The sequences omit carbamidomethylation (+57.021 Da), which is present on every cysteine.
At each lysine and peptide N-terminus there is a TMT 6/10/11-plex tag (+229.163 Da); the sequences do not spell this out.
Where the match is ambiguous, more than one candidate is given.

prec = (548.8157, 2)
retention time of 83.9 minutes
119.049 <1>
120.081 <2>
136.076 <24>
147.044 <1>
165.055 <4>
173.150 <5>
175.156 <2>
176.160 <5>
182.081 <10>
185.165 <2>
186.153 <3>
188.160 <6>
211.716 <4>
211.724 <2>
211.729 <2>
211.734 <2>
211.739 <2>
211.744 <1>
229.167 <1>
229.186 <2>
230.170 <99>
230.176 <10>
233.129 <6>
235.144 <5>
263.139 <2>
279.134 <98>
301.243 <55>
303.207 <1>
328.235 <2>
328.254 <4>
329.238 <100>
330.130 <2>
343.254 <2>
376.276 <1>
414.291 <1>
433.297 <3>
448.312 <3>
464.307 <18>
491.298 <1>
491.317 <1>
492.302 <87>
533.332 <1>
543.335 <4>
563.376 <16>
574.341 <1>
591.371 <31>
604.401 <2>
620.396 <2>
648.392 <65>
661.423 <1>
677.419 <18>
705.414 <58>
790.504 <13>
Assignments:
b1: 329.238
tag ion: 230.170
y2: 279.134
b2: 492.302
b4: 648.392
b5: 705.414
a1: 301.243
b3: 591.371
immonium Y: 136.076
a5: 677.419
a2: 464.307
a3: 563.376
y1: 182.081
YV-28 internal: 235.144
a4: 620.396
YV internal: 263.139
Candidate: VYVGGLPY (confidence 99%)
PTMs: only the fixed ones | Mass error: +0.1 ppm | Bonds covered: 7 of 7 | Neutral mass: 1095.617 Da | Specificity: one end was not made by the enzyme | Stretches of unproven order: none

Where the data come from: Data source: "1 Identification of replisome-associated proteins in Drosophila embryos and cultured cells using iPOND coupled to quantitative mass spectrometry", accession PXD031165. The sample was taken from Drosophila melanogaster. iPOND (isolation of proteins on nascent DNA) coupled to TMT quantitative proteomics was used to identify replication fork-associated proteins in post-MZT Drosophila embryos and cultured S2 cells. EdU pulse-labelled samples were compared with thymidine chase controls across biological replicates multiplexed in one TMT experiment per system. Sample conditions: material: whole embryos; time: 3-5 h after egg laying (post-MZT); extract: iPOND streptavidin pull-down of EdU-labelled nascent chromatin; multiplexed conditions: EdU pulse and thymidine chase replicates. Proteolytic enzyme: trypsin. Fragmented by HCD.